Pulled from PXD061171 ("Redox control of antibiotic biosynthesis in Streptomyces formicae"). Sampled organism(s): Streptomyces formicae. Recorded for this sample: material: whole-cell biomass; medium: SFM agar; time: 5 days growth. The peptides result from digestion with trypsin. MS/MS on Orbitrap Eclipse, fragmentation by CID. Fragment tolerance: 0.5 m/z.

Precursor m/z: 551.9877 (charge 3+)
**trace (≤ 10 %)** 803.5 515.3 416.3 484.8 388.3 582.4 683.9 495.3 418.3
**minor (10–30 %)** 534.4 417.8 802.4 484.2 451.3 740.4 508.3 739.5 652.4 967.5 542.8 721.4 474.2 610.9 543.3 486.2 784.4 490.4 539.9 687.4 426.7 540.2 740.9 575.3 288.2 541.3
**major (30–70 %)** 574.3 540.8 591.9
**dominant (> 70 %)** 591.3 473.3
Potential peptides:
#1 (tmtpro)-YLASIDLTGQIR: 0.99
PTMs: a TMTpro tag on the N-terminus
Elemental formula: C68[13C]7H125N17[15N]2O22
Theoretical neutral mass: 1652.9422 Da
Mass error: -0.6 ppm
Share of listed intensity explained: 63%
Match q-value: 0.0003
Protein's organism: Streptomyces formicae
Observed mass: 1652.941 Da
Matched peaks: 288.2: y2+, 416.3: y3+, 473.3: y4+, 474.2: y4+ iso1, 484.2: b6++, 540.8: b7++, 574.3: y5+, 575.3: y5+ iso1, 582.4: b8-H2O++, 591.3: b8++, 610.9: b9-H2O++, 652.4: b3+, 683.9: b10++, 687.4: y6+, 721.4: b4-H2O+, 739.5: b4+, 740.4: b11++, 802.4: y7+, 803.5: y7+ iso1, 967.5: b6+